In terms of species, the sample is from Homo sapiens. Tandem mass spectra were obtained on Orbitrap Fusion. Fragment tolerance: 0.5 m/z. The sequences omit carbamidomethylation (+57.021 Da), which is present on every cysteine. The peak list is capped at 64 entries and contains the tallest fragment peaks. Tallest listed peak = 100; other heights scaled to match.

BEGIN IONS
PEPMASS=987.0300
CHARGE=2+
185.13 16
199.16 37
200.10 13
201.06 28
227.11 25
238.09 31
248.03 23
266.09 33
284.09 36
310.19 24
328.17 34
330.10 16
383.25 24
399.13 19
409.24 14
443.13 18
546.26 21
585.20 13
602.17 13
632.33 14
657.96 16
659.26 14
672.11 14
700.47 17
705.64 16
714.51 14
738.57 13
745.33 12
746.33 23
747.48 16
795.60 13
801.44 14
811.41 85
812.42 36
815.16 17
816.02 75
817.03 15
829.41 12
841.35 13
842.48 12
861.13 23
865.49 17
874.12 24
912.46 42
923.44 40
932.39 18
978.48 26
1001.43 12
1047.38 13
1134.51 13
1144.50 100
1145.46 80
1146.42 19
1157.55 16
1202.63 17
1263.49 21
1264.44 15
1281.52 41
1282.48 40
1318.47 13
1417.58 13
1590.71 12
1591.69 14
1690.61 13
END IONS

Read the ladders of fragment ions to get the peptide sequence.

The precursor is at m/z 987.0300, its charge is 2+, and its neutral mass is 1972.045 Da.

Start at 19.018 (water plus a proton) and follow the y series from the C-terminus:
y2 284.09: +265.07 = a mass that would fit H + K/Q
y3 383.25: +99.16 = V
y4 546.26: +163.01 = Y
y5 659.26: +113.00 = L/I
y6 746.33: +87.07 = S
y 932.39: +186.06 = a mass that would fit W, or A + D, or E + G, or S + V
y 1047.38: +114.99 = D
y 1144.50: +97.12 = P
y 1281.52: +137.02 = H
y 1417.58: +136.06 = a gap, not read here
Step from the final y ion to the whole peptide (MH+): 555.47 = a gap, not read here

Here is the b series, read from the N-terminus and starting from a proton (1.007):
b2 227.11: +226.10 = a mass that would fit E + P, or L/I + L/I
b3 328.17: +101.06 = T
b 829.41: +501.24 = a gap, not read here
b 1590.71: +761.30 = a gap, not read here
From the final b ion to the full peptide (MH+, water subtracted): 364.33 = a gap, not read here

b 328.17 plus y 1417.58 differs from the neutral mass plus two protons by 228.31 = a mass that would fit D + L/I, or E + V, or M + P, or N + N

Sequence with mass gaps: <226.10>T<228.31><136.06>HPD<186.06>SLYV<265.07>. L stands for leucine or isoleucine, which have the same mass.

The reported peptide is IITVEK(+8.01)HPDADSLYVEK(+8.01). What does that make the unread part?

226.10 = II (calculated 226.168)
228.31 = VE (calculated 228.111)
136.06 = K(+8.01) (calculated 136.109)
186.06 = AD (calculated 186.064)
265.07 = EK(+8.01) (calculated 265.152)
The peptide's calculated mass is 1972.049 Da.

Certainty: very strong, 99%
Ions assigned: 199.16 = a2+, 227.11 = b2+, 266.09 = y2-H2O+, 284.09 = y2+, 310.19 = b3-H2O+, 328.17 = b3+, 383.25 = y3+, 409.24 = b4-H2O+, 546.26 = y4+, 657.96 = b12++, 659.26 = y5+, 700.47 = y12-H2O++, 714.51 = b13++, 746.33 = y6+, 801.44 = a7+, 811.41 = b7-H2O+, 812.42 = b7-H2O+ 13C, 829.41 = b7+, 874.12 = y15++, 932.39 = y8+, 1047.38 = y9+, 1144.50 = y10+, 1145.46 = y10+ 13C, 1281.52 = y11+, 1282.48 = y11+ 13C, 1417.58 = y12+, 1590.71 = b14+, 1591.69 = b14+ 13C